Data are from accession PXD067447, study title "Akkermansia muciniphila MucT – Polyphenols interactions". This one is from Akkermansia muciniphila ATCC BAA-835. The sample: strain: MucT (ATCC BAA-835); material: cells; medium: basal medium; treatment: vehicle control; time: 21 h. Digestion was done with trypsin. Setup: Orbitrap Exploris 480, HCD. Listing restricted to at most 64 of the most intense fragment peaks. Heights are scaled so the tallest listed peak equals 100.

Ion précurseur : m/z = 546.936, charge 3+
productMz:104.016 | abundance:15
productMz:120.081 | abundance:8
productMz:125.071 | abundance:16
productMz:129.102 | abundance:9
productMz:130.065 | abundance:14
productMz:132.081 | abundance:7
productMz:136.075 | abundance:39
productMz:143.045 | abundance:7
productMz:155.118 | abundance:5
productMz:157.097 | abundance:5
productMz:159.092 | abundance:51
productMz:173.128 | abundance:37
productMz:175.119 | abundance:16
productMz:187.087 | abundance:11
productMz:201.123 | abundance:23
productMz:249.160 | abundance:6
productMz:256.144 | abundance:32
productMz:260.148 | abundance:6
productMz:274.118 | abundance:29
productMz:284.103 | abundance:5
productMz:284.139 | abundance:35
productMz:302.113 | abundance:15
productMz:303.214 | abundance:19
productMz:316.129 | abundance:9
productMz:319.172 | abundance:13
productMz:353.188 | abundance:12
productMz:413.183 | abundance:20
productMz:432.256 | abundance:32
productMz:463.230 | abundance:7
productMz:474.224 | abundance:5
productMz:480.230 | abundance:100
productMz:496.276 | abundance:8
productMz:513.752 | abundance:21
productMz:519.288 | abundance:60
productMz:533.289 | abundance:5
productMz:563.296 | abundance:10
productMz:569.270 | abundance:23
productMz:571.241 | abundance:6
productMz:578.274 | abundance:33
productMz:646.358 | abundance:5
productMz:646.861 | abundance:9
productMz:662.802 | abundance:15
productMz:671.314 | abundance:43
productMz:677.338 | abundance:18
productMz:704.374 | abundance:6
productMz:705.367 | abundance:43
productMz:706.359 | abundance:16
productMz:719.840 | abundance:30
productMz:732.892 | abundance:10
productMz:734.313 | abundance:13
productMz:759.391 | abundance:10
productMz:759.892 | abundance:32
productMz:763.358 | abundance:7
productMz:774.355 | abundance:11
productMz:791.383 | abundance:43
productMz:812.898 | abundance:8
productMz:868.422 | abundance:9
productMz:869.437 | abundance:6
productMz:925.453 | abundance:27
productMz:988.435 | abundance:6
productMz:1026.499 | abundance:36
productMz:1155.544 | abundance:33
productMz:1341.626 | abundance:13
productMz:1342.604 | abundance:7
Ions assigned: 480.230 (y11+++); 519.288 (y4); 159.092 (W immonium); 671.314 (y10++); 705.367 (y5); 136.075 (Y immonium); 173.128 (a2); 1026.499 (y8); 284.139 (int. PW); 1155.544 (y9); 578.274 (y9++); 432.256 (y3); 256.144 (int. PW-CO); 719.840 (y11++); 274.118 (int. WS); 925.453 (y7); 201.123 (b2); 569.270 (y9-H2O++); 513.752 (y8++); 413.183 (int. PWE); 303.214 (y2); 175.119 (y1); 662.802 (y10-NH3++); 1341.626 (y10); 734.313 (int. PWETGY); 353.188 (y5++); 868.422 (y6); 316.129 (int. WE); 763.358 (y12++); 463.230 (y7++); 260.148 (y4++)
Call: LSPWETGYWSEKR
Confidence: almost certain
Modified residues: none
Elemental formula: C76H107N19O22
Theoretical neutral mass: 1637.7838 Da
Intensity explained: 71%
Source protein: oligopeptidase A (Amuc_2167, B2UPU6)
Organism: Akkermansia muciniphila
Neutral mass: 1637.786 Da